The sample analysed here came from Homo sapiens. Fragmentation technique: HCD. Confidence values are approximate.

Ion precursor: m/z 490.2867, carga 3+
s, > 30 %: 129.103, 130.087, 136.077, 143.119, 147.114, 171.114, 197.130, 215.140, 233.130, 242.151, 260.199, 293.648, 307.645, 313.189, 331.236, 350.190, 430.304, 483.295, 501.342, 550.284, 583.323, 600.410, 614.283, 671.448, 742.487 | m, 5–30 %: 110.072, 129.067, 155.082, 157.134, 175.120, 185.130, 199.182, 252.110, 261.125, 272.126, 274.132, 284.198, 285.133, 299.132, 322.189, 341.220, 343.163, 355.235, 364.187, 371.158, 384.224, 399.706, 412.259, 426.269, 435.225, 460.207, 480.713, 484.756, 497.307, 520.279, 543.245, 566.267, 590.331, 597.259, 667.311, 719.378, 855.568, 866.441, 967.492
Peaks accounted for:
* 110.072 = imm H
* 129.103 = y1-H2O
* 130.087 = y1-NH3
* 143.119 = int. AV-CO
* 147.114 = y1
* 155.082 = b2
* 157.134 = int. AI-CO
* 171.114 = int. AV
* 185.130 = int. AI
* 242.151 = int. AAV
* 252.110 = int. HN
* 260.199 = y2
* 272.126 = b5^2+
* 274.132 = b3-H2O
* 284.198 = int. VAL
* 299.132 = b6-NH3^2+
* 307.645 = b6^2+
* 313.189 = int. AAVA
* 322.189 = int. HAI
* 331.236 = y3
* 341.220 = int. AVAV
* 355.235 = int. IAAV
* 364.187 = b7^2+
* 399.706 = b8^2+
* 430.304 = y4
* 435.225 = b9^2+
* 460.207 = int. HNHA
* 484.756 = b10^2+
* 501.342 = y5
* 520.279 = b11^2+
* 543.245 = b5
* 597.259 = b6-NH3
* 600.410 = y6
* 614.283 = b6
* 671.448 = y7
* 742.487 = y8
* 855.568 = y9
Top candidate: GPHNHAIAAVAVALK
Assignment confidence: confident, 99%
Could also be: none close
Intensity explained: 64%
Backbone bonds with an ion: 11 of 14
Source protein: Serine hydroxymethyltransferase, mitochondrial (SHMT2, P34897)
Residues the ladder does not order: G1-P2, H3-H5